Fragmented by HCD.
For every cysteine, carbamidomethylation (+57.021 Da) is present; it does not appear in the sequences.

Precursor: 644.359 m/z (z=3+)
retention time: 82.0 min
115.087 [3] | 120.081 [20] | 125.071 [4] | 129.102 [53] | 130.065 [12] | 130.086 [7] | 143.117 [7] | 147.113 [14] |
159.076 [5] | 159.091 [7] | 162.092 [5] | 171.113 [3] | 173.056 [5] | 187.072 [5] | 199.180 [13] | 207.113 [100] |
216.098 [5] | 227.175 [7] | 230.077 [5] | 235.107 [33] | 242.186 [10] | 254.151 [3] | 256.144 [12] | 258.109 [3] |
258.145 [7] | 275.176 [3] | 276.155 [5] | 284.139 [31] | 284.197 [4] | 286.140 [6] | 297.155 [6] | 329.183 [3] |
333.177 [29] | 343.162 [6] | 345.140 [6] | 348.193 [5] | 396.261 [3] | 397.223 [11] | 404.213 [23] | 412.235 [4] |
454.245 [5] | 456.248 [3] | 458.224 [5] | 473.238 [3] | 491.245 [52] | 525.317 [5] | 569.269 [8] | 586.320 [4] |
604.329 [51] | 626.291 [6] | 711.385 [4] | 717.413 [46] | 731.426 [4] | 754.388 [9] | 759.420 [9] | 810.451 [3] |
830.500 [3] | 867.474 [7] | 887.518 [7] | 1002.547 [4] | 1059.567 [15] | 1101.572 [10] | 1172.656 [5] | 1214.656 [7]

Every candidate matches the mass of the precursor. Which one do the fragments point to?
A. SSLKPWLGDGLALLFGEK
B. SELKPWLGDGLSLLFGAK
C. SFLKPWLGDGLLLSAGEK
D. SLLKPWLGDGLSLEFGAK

Candidate C, SFLKPWLGDGLLLSAGEK.

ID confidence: 99%
Fragment annotation: 120.08 immonium F; 129.10 y1-H2O+; 130.09 y1-NH3+; 143.12 LG-CO internal; 147.11 y1+; 159.08 SA internal; 159.09 immonium W; 171.11 LG internal; 173.06 GD internal; 187.07 GE internal; 199.18 LL-CO internal; 207.11 a2+; 216.10 SAG internal; 227.18 LL internal; 230.08 GDG internal; 235.11 b2+; 242.19 LK internal; 256.14 PW-CO internal; 258.11 AGE internal; 258.15 y2-H2O+; 276.16 y2+; 284.14 PW internal; 284.20 GLL internal; 286.14 LGD internal; 329.18 LSAG internal; 333.18 y3+; 343.16 LGDG internal; 345.14 SAGE internal; 348.19 b3+; 397.22 PWL internal; 404.21 y4+; 412.24 KPW internal; 454.25 PWLG internal; 473.24 y5-H2O+; 491.25 y5+; 525.32 LKPW internal; 569.27 PWLGD internal; 586.32 y6-H2O+; 604.33 y6+; 626.29 PWLGDG internal; 717.41 y7+; 731.43 a6+; 759.42 b6+; 830.50 y8+; 887.52 y9+; 1002.55 y10+; 1059.57 y11+; 1101.57 b10+; 1172.66 y12+; 1214.66 b11+